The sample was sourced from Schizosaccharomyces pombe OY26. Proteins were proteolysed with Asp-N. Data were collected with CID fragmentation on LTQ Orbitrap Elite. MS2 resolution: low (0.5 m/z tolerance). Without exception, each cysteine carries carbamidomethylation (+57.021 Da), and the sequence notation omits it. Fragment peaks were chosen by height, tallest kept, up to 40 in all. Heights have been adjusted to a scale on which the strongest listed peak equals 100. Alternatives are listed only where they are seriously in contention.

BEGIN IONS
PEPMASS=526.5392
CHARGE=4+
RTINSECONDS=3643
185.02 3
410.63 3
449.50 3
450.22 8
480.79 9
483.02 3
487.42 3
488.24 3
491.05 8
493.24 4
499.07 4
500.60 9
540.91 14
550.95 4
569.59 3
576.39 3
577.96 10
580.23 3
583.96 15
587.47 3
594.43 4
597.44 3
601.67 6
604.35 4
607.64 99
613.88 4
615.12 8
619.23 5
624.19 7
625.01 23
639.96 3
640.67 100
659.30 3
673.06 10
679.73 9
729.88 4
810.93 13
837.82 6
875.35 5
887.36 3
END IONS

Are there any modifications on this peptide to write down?
Nope.

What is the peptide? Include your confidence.
SPVAEYVEKTTPGEKKVLQ - 99%

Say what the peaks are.
185.02 b2
487.42 y4
500.60 y9++
540.91 y14+++
550.95 y10++
583.96 y15+++
597.44 y5-H2O
607.64 y16+++
615.12 y11++
640.67 y17+++
673.06 y18+++
679.73 y12++
810.93 y14++
875.35 b8

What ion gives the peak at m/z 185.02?
The peak at m/z 185.02 is the ion b2, which here means the first 2 residues (SP), charge 1+.